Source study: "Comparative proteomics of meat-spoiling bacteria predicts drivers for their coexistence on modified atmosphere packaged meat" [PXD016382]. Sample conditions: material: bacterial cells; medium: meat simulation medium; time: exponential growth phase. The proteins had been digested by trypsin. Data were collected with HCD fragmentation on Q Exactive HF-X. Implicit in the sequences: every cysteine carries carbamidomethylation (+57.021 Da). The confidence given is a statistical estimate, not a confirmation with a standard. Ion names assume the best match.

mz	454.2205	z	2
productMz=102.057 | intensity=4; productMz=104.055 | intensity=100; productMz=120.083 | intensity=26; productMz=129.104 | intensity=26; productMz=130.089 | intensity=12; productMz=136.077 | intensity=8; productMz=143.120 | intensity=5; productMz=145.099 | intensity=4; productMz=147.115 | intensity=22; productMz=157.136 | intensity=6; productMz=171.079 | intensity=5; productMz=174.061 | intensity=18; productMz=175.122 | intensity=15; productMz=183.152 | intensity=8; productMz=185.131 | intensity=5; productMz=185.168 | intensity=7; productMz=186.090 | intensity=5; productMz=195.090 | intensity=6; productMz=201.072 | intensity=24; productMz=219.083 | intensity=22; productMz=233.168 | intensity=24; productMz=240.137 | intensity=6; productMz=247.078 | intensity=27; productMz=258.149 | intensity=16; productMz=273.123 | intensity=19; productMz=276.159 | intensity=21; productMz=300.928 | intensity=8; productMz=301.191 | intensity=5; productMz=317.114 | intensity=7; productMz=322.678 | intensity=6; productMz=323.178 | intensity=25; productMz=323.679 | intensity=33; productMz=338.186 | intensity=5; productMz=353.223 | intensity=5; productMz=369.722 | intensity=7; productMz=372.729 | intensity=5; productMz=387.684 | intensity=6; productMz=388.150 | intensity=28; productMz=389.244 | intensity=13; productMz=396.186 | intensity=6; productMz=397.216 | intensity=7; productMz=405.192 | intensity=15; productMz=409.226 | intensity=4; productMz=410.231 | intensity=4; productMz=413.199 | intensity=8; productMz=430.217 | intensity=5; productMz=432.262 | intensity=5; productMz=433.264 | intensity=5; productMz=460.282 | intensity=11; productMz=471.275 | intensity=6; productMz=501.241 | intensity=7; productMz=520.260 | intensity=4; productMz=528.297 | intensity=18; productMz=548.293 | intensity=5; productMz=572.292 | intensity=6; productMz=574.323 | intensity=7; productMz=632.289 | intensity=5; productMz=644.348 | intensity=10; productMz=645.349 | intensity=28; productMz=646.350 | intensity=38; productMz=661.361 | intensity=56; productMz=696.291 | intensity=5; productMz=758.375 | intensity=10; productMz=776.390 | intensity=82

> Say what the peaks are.
102.057 is E immonium | 104.055 is M immonium | 129.104 is y1-H2O | 130.089 is y1-NH3 | 147.115 is y1 | 157.136 is int. AI-CO | 185.131 is int. AI | 186.090 is int. NA | 219.083 is a2 | 247.078 is b2 | 258.149 is y2-H2O | 273.123 is int. SNA | 276.159 is y2 | 317.114 is int. DSN | 388.150 is int. DSNA | 389.244 is y3 | 460.282 is y4 | 574.323 is y5 | 661.361 is y6 | 758.375 is y7-H2O | 776.390 is y7

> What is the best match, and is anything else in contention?
MDSNAIEK - 99%

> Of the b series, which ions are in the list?
b2.

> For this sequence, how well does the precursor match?
Theoretical m/z 454.2131; mass error +16.3 ppm.